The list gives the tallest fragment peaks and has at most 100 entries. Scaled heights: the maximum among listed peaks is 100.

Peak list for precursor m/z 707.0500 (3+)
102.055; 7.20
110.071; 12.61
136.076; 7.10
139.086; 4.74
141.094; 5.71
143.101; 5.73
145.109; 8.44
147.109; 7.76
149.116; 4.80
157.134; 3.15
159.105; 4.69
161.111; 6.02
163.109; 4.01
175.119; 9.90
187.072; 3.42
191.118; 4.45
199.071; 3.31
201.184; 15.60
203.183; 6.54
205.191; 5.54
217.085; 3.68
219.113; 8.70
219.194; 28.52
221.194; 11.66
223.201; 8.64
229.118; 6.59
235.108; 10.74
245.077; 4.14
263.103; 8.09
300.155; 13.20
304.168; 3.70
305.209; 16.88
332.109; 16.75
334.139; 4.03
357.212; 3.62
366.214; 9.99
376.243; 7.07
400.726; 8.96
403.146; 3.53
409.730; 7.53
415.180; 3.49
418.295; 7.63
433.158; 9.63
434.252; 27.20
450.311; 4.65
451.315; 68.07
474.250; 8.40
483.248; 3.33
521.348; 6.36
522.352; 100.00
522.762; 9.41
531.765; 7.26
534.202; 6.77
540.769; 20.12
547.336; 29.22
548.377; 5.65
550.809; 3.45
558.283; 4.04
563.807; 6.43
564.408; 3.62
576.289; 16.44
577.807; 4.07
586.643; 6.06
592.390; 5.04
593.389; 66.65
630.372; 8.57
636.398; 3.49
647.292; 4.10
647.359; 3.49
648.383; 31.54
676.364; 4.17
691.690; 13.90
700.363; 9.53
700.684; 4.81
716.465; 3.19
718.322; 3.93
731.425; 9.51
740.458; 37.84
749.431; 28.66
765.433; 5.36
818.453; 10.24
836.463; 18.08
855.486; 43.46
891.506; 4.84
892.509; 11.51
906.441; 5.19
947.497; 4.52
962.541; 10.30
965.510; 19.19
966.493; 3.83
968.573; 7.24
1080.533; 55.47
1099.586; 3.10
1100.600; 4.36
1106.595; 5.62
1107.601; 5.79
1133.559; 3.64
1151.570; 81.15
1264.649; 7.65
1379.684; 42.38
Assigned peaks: y1 +K[+304.2054] 451.32; y2 +A 522.35; y3 +A 593.39; y4 +F 740.46; y5 +D 855.49; y6 +L 968.57; b1 +[+304.2054]-E 434.25; b2 +L 547.34; b3 +T 648.38; b4 +T 749.43; b5 +S 836.46; b6 +Q[+0.9840] 965.51; b7 +D 1080.53; b8 +A 1151.57; b9 +L 1264.65; b10 +D 1379.68; b3-18 630.37; b4-18 731.43; b5-18 818.45; b6-18 947.50; b8-18 1133.56; int DA 187.07; int FA-28 191.12; int FA 219.11; int LD 229.12; int DF-28 235.11; int Q[+0.9840]D 245.08; int DF 263.10; int DAL 300.16; int SQ[+0.9840]D 332.11; int DFA 334.14; int SQ[+0.9840]DA 403.15; int DALD 415.18; int TSQ[+0.9840]D 433.16; Imm-E 102.06; tag ion 305.21
Proposed peptide: [+304.2054]-ELTTSQ[+0.9840]DALDFAAK[+304.2054]
Conf.: almost certain
Elemental formula: C79[13C]14H151N21[15N]2O32
Theoretical neutral mass: 2118.1306 Da
Bonds covered: 13 of 13
Protein match: Carbamoyl phosphate synthase arginine-specific large chain (PHATRDRAFT_24195, B7GEG8)
Observed mass: 2118.128 Da

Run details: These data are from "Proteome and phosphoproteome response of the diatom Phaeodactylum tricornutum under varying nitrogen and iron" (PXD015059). The sample originates from Phaeodactylum tricornutum. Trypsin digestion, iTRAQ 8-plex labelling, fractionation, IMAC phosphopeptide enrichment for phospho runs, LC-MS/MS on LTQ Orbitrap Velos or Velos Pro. Sample details: material: cells. Proteins were cut into peptides with trypsin. These spectra were measured on LTQ Orbitrap Velos.